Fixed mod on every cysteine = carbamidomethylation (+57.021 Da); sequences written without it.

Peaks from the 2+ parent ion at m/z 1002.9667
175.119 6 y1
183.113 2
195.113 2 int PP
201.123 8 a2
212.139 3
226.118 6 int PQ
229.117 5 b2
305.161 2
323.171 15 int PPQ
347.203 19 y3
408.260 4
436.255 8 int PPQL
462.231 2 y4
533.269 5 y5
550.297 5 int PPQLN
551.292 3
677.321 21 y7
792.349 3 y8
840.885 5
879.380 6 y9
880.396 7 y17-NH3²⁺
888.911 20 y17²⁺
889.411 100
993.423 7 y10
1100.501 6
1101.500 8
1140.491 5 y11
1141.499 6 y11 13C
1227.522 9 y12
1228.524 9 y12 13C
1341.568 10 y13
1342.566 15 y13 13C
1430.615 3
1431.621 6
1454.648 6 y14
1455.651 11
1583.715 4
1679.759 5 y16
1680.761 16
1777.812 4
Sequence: EVPPQLNSFNSDGSADTAR
Chance of being right: 0.99
Modifications: none
Bonds covered: 14 of 18
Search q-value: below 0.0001
Order not fixed by the main ion series: E1-V2, P4-Q5, G13-S14, T17-A18

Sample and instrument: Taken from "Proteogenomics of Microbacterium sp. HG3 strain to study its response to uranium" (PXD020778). Organism of origin: Microbacterium sp. The sample: strain: HG3. The protease used was trypsin. The instrument was Q Exactive HF.